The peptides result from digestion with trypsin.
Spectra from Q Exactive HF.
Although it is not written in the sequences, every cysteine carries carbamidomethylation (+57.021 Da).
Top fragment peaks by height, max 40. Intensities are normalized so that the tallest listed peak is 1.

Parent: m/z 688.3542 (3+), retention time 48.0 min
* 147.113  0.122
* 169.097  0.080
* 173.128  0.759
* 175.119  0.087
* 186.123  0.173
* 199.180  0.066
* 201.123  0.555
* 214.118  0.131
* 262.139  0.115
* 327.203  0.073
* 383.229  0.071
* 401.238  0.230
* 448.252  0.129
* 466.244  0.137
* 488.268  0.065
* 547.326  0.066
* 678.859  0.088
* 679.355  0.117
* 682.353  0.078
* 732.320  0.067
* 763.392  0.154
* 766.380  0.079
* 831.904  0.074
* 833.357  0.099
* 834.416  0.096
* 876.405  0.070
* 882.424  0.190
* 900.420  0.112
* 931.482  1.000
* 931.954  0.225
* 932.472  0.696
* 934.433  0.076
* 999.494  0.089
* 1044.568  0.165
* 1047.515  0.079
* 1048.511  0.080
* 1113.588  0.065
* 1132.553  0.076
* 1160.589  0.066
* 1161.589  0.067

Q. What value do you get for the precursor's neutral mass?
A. Multiplying (m/z − 1.00728) by 3 gives a neutral mass of 2062.041 Da.

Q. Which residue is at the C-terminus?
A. It is arginine (R).

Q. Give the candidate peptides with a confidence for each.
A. TVVTMDDEKIPASEVTTAR
How sure: high, 90%
Other contenders: -

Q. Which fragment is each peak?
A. internal PA at 169.10 | a2 at 173.13 | y1 at 175.12 | b2 at 201.12 | b4-H2O at 383.23 | b4 at 401.24 | y4 at 448.25 | y9^2+ at 466.24 | y7 at 763.39 | y14^2+ at 766.38 | y15^2+ at 831.90 | y16^2+ at 882.42 | y9 at 931.48 | y17^2+ at 931.95 | y10 at 1044.57 | b10 at 1132.55

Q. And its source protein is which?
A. Fasciclin-3 (A0A7M7QNV4), residues 489 to 507 (other genes whose proteins hold it: 3).